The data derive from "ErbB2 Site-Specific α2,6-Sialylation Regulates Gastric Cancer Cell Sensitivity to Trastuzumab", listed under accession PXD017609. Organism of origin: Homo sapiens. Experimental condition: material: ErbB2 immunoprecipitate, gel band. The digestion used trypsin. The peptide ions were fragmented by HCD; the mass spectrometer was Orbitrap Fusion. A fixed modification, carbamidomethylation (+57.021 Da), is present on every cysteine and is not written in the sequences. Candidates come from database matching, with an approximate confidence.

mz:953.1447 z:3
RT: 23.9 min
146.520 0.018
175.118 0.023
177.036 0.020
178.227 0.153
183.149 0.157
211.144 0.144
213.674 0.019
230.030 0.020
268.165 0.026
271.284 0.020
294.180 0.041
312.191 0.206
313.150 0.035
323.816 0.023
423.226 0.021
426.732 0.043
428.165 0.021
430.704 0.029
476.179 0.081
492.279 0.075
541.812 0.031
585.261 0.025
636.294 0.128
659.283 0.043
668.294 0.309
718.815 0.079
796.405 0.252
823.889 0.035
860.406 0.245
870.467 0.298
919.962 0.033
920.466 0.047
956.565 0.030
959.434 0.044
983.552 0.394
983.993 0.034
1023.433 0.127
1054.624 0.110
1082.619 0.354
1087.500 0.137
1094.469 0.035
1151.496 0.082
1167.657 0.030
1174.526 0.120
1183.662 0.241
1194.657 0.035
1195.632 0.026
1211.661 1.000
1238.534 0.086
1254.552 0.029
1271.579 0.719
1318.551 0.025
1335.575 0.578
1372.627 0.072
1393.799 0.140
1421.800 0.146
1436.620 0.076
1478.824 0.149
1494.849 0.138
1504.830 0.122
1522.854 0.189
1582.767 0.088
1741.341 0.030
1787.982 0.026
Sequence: RLLQETELVEPLTPSGAM[Dioxidation]PNQAQM[Oxidation]R [85%]
Calculated mass: 2856.4110 Da; Bonds covered: 12 of 24; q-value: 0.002; Protein's organism: Homo sapiens; Neutral mass: 2856.412 Da; Residues the ladder does not order: R1-E7, P11-L12, P19-M24
Assignments:
146.520 0.018 n/a
175.118 0.023 y1
177.036 0.020 n/a
178.227 0.153 n/a
183.149 0.157 PL-CO internal
211.144 0.144 PL internal
213.674 0.019 n/a
230.030 0.020 n/a
268.165 0.026 n/a
271.284 0.020 n/a
294.180 0.041 PLT-H2O internal
312.191 0.206 PLT internal
313.150 0.035 PSGA internal
323.816 0.023 n/a
423.226 0.021 n/a
426.732 0.043 b7-H2O²⁺
428.165 0.021 n/a
430.704 0.029 y7²⁺
476.179 0.081 PSGAM[Dioxidation] internal
492.279 0.075 b8²⁺
541.812 0.031 b9²⁺
585.261 0.025 n/a
636.294 0.128 y12-CH4SO²⁺
659.283 0.043 y12-H2O²⁺
668.294 0.309 y12²⁺
718.815 0.079 y13²⁺
796.405 0.252 y7-CH4SO
823.889 0.035 y15²⁺
860.406 0.245 y7
870.467 0.298 b7
919.962 0.033 n/a
920.466 0.047 n/a
956.565 0.030 n/a
959.434 0.044 y8-CH4SO
983.552 0.394 b8
983.993 0.034 n/a
1023.433 0.127 y8
1054.624 0.110 a9
1082.619 0.354 b9
1087.500 0.137 y10-CH4SO
1094.469 0.035 y9
1151.496 0.082 y10
1167.657 0.030 n/a
1174.526 0.120 y11-CH4SO
1183.662 0.241 a10
1194.657 0.035 n/a
1195.632 0.026 n/a
1211.661 1.000 b10
1238.534 0.086 y11
1254.552 0.029 n/a
1271.579 0.719 y12-CH4SO
1318.551 0.025 y12-NH3
1335.575 0.578 y12
1372.627 0.072 y13-CH4SO
1393.799 0.140 a12
1421.800 0.146 b12
1436.620 0.076 y13
1478.824 0.149 n/a
1494.849 0.138 a13
1504.830 0.122 b13-H2O
1522.854 0.189 b13
1582.767 0.088 y15-CH4SO
1741.341 0.030 n/a
1787.982 0.026 n/a